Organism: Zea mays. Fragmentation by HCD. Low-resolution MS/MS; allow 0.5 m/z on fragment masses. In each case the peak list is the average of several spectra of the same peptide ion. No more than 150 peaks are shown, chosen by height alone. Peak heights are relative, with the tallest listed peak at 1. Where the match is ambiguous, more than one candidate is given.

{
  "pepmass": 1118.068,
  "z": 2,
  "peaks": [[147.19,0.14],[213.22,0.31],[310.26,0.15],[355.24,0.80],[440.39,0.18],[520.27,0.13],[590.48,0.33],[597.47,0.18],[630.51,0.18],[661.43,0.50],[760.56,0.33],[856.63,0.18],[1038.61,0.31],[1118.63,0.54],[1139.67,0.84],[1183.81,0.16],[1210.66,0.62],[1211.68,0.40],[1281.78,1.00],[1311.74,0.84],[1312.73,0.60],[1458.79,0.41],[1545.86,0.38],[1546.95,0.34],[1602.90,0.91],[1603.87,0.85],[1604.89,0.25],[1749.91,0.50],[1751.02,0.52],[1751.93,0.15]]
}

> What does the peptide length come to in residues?
Peptide length = 21 residues.

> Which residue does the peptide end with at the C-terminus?
Arginine, symbol R.

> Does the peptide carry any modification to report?
No reportable modification.

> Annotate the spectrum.
  590.48 y5
  661.43 y6
  760.56 y7
  1038.61 y9
  1139.67 y10
  1210.66 y11
  1311.74 y12
  1458.79 y13
  1545.86 y14
  1602.90 y15
  1749.91 y16
  355.24 b4-H2O
  1211.68 y11+i
  1546.95 y14+i
  1603.87 y15+i
  1751.02 y16+i

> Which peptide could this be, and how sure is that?
TSLALFGSFTATDYVASQSIR
Conf.: 99%
Not ruled out: none

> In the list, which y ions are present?
y5, y6, y7, y9, y10, y11, y12, y13, y14, y15 and y16.